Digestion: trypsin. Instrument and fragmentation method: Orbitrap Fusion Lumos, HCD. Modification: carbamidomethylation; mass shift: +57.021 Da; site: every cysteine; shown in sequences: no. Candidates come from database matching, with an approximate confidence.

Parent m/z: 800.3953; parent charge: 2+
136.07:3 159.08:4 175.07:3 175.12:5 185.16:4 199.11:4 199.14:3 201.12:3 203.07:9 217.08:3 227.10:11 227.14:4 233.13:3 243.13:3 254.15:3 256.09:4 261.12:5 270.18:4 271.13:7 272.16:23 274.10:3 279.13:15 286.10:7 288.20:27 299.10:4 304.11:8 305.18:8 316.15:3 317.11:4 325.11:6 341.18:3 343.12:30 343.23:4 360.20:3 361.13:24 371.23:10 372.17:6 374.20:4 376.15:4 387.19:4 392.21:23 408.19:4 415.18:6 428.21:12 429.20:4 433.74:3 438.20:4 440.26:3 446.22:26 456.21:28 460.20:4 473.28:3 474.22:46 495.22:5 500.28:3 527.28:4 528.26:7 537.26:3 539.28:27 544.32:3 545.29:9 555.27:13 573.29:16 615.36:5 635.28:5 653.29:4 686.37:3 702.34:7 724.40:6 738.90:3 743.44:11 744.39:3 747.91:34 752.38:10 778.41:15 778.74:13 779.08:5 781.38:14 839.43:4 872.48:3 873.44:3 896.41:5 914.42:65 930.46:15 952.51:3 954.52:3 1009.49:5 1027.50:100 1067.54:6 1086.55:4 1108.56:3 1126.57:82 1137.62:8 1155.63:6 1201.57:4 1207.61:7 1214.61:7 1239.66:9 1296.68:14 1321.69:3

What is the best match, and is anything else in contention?
SN[Deamidated]TGLVIDPYFSGTK
How sure: high, 98%
Close rivals: none

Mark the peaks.
136.07 -> Imm-Y; 159.08 -> int TG; 175.07 -> a2; 203.07 -> b2; 217.08 -> int N[Deamidated]T; 233.13 -> int PY-CO; 254.15 -> int TGL-H2O; 256.09 -> int N[Deamidated]TG-H2O; 261.12 -> int PY; 270.18 -> int GLV; 272.16 -> int TGL; 274.10 -> int N[Deamidated]TG; 286.10 -> b3-H2O; 304.11 -> b3; 305.18 -> y3; 343.12 -> b4-H2O; 361.13 -> b4; 371.23 -> int TGLV; 374.20 -> y4-H2O; 376.15 -> int DPY; 387.19 -> int N[Deamidated]TGL; 392.21 -> y4; 408.19 -> int PYF; 446.22 -> a5; 456.21 -> b5-H2O; 474.22 -> b5; 495.22 -> int PYFS; 539.28 -> y5; 545.29 -> a6; 555.27 -> b6-H2O; 573.29 -> b6; 653.29 -> int PYFSGT; 686.37 -> b7; 702.34 -> y6; 781.38 -> y7-H2O; 896.41 -> y8-H2O; 914.42 -> y8; 1009.49 -> y9-H2O; 1027.50 -> y9; 1108.56 -> y10-H2O; 1126.57 -> y10; 1239.66 -> y11; 1296.68 -> y12